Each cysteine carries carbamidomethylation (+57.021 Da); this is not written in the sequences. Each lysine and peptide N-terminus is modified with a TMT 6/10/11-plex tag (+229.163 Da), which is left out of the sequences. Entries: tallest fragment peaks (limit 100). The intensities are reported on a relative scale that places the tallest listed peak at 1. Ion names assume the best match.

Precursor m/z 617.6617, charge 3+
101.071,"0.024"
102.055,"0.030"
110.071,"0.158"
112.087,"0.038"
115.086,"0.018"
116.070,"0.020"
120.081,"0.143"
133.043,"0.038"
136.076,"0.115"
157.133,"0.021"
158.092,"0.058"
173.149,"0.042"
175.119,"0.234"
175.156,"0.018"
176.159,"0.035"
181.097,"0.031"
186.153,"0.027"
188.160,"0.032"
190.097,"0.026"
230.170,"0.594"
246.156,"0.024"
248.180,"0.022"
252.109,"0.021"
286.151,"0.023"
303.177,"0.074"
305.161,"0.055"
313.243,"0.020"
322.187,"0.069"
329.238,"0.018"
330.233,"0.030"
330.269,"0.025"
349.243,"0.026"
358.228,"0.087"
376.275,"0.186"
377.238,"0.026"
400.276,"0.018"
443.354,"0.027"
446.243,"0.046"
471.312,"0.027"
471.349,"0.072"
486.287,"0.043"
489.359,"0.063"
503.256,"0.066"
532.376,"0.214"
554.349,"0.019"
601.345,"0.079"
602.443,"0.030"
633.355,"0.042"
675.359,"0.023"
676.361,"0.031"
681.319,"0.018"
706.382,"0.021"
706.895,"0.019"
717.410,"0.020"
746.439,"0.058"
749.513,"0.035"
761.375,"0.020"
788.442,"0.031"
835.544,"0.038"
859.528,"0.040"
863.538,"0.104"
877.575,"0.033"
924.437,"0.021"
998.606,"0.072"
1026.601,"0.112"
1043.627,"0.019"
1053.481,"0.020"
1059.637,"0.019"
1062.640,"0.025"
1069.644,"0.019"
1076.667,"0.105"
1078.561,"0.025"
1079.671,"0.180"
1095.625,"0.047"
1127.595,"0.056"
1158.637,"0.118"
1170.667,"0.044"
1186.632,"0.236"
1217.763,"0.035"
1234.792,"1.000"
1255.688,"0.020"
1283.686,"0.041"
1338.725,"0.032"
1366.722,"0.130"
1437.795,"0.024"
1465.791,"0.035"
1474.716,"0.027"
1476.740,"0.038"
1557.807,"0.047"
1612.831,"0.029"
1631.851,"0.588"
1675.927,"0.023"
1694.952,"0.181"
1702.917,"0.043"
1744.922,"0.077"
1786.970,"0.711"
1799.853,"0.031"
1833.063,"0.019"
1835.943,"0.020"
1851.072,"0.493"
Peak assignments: y1 = 175.119, y2 = 322.187, b1 = 377.238, b3 = 863.538, b4 = 1026.601, b5 = 1186.632, b6 = 1283.686, y1-NH3 = 158.092, y2-NH3 = 305.161, y5-CH4SO = 601.345, y6-CH4SO = 761.375, y7-CH4SO = 924.437, y8-CH4SO = 1053.481, b7-CH4SO = 1366.722, b8-CH4SO = 1465.791, a1 = 349.243, a3 = 835.544, a4 = 998.606, a5 = 1158.637, a6 = 1255.688, imm. E = 102.055, imm. R-NH3 = 112.087, imm. F = 120.081, imm. C(cam) = 133.043, imm. Y = 136.076, whole tag = 230.170
Plausible peptides: {"FKEYCPM(ox)VFR": 0.99}
Mods: oxidation on M7
Calculated mass: 1849.9625 Da
Explained intensity: 29%
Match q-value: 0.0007

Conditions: The biological material was derived from Homo sapiens. The sample: material: esophageal biopsy; multiplexed: Barrett's esophagus, paired adjacent normal and non-Barrett's control biopsies. Digestion was done with trypsin. The mass spectrometer used for acquisition was Q Exactive HF-X. Fragment m/z values are singly charged equivalents where a charge could be assigned, and as recorded otherwise.